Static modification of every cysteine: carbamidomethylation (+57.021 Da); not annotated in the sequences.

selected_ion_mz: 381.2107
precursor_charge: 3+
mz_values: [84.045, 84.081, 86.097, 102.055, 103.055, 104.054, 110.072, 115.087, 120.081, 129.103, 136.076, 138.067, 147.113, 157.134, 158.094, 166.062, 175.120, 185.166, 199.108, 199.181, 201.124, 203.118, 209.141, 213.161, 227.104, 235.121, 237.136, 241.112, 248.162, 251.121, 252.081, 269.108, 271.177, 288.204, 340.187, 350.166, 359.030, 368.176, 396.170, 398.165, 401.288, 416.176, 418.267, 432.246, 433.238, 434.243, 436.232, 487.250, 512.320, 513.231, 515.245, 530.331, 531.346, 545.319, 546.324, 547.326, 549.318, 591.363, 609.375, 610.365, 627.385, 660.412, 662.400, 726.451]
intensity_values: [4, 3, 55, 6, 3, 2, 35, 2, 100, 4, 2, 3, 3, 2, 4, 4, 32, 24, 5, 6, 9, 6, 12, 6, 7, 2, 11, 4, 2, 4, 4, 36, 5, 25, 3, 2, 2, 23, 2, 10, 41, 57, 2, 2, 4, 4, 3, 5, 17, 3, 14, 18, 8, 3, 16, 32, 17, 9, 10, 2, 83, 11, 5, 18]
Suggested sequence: FMHVPELIR - secure, 99%
Intensity explained: 75%
Bond coverage: 6 of 8
Order not fixed by the main ion series: F1-H3
Matched peaks: 175.120: y1; 288.204: y2; 401.288: y3; 530.331: y4; 627.385: y5; 726.451: y6; 416.176: b3; 515.245: b4; 158.094: y1-NH3; 271.177: y2-NH3; 512.320: y4-H2O; 609.375: y5-H2O; 398.165: b3-H2O; 251.121: a2; 487.250: a4; 199.108: int(PE-CO); 209.141: int(HV-CO); 227.104: int(PE); 237.136: int(HV); 241.112: int(MH-CO); 269.108: int(MH); 340.187: int(PEL); 368.176: int(MHV); 84.045: imm E-H2O; 86.097: imm L/I; 102.055: imm E; 104.054: imm M; 110.072: imm H; 120.081: imm F

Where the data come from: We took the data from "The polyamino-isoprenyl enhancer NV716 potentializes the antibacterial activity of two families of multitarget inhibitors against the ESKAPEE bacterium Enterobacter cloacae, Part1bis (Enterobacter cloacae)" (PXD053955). The sample analysed here came from Enterobacter cloacae. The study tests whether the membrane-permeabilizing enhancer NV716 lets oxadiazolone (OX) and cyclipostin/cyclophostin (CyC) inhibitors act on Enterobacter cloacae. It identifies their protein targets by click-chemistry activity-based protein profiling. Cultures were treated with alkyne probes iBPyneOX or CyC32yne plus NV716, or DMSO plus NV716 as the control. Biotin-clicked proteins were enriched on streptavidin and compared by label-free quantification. Recorded for this sample: strain: ATCC 23355; material: cell lysate; extract: streptavidin enrichment of click-labelled proteins. Digestion enzyme: trypsin. Instrument | Q Exactive Plus. Multiply charged fragments may be listed at their singly charged m/z, since the data were charge-deconvoluted.